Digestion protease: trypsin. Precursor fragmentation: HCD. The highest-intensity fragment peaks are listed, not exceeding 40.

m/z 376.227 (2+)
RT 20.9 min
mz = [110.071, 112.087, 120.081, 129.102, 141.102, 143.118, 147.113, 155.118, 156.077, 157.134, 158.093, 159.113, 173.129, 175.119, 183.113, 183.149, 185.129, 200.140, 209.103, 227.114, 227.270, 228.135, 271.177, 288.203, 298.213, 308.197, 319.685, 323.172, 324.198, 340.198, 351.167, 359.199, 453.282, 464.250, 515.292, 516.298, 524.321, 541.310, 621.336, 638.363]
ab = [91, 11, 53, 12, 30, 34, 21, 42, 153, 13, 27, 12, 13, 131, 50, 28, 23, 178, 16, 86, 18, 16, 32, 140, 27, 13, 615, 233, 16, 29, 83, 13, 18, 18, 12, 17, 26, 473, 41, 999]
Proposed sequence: INAIIAH [55%] or NIAIIAH [20%] or other [25%]
These differ by one swap of neighbours.
Neutral mass: 750.439 Da
Assigned peaks, assuming the first:
- 110.071: imm. H
- 156.077: y1
- 157.134: internal AI-CO
- 185.129: internal AI
- 200.140: a2
- 209.103: y2-H2O
- 227.114: y2
- 228.135: b2
- 271.177: a3
- 298.213: internal AII
- 319.685: y6 2+
- 340.198: y3
- 453.282: y4
- 524.321: y5
- 621.336: y6-NH3
- 638.363: y6